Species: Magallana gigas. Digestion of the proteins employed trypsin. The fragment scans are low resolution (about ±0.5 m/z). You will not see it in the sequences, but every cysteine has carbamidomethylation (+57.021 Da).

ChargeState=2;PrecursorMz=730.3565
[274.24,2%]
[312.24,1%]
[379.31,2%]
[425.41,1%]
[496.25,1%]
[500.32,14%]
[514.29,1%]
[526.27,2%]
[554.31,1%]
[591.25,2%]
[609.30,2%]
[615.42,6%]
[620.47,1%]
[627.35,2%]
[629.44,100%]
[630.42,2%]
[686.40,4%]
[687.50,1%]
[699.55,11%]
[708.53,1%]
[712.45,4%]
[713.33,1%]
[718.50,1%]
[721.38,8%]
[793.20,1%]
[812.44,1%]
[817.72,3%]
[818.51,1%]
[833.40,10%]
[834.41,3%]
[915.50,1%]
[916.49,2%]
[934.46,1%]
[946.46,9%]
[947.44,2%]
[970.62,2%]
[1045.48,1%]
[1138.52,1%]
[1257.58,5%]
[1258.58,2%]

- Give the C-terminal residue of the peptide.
  Arginine, R.

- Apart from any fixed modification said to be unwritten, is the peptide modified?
  No reportable modification.

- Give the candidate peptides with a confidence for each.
  TTPDVIFCFGFR
Chance of being right: 99%

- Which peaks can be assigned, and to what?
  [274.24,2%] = none
[312.24,1%] = none
[379.31,2%] = none
[425.41,1%] = none
[496.25,1%] = none
[500.32,14%] = none
[514.29,1%] = none
[526.27,2%] = y4
[554.31,1%] = none
[591.25,2%] = none
[609.30,2%] = b6-H2O
[615.42,6%] = none
[620.47,1%] = none
[627.35,2%] = b6
[629.44,100%] = y10^2+
[630.42,2%] = none
[686.40,4%] = y5
[687.50,1%] = y5 M+1
[699.55,11%] = none
[708.53,1%] = none
[712.45,4%] = none
[713.33,1%] = none
[718.50,1%] = none
[721.38,8%] = prec-H2O^2+
[793.20,1%] = none
[812.44,1%] = none
[817.72,3%] = none
[818.51,1%] = none
[833.40,10%] = y6
[834.41,3%] = y6 M+1
[915.50,1%] = none
[916.49,2%] = b8-H2O
[934.46,1%] = b8
[946.46,9%] = y7
[947.44,2%] = y7 M+1
[970.62,2%] = none
[1045.48,1%] = none
[1138.52,1%] = b10
[1257.58,5%] = none
[1258.58,2%] = none

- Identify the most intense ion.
  Ion: y10^2+. m/z: 629.44. Corresponds to the last 10 residues (PDVIFCFGFR), charge 2+.

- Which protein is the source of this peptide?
  40S ribosomal protein S24 (CGI_10001493, K1PUV4), residues 64 to 75 (not unique: other genes encoding it, 4).

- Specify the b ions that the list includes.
  b6, b8 and b10.